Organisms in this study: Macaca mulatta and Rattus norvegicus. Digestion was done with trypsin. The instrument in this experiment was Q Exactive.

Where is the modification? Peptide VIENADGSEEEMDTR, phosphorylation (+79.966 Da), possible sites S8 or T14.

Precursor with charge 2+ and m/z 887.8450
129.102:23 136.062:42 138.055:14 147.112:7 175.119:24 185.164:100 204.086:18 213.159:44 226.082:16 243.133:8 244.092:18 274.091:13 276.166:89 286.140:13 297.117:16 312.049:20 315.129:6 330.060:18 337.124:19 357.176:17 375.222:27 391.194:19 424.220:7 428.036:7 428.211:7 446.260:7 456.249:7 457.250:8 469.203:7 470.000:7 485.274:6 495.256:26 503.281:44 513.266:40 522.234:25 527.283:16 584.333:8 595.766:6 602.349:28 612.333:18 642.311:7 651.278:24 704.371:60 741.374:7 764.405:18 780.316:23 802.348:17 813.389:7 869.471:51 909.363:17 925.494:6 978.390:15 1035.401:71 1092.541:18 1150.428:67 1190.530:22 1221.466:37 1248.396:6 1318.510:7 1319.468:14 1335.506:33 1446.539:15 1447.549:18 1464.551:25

The modification is located at S8, i.e. VIENADGS(ph)EEEMDTR. The observation of y2 at 276.166, y4 at 522.234 and y5 at 651.278 is consistent with S8 and inconsistent with T14.

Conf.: 0.99
Peak assignments: 175.119 y1, 276.166 y2, 391.194 y3, 522.234 y4, 651.278 y5, 780.316 y6, 909.363 y7, 1248.396 y10, 213.159 b2, 456.249 b4, 527.283 b5, 642.311 b6, 978.390 y8-H3PO4, 1035.401 y9-H3PO4, 1150.428 y10-H3PO4, 1221.466 y11-H3PO4, 1335.506 y12-H3PO4, 1464.551 y13-H3PO4, 185.164 a2, 226.082 internal-EN-H2O, 243.133 internal-IE, 244.092 internal-EN, 297.117 internal-ENA-H2O, 315.129 internal-ENA, 357.176 internal-IEN, 428.211 internal-IENA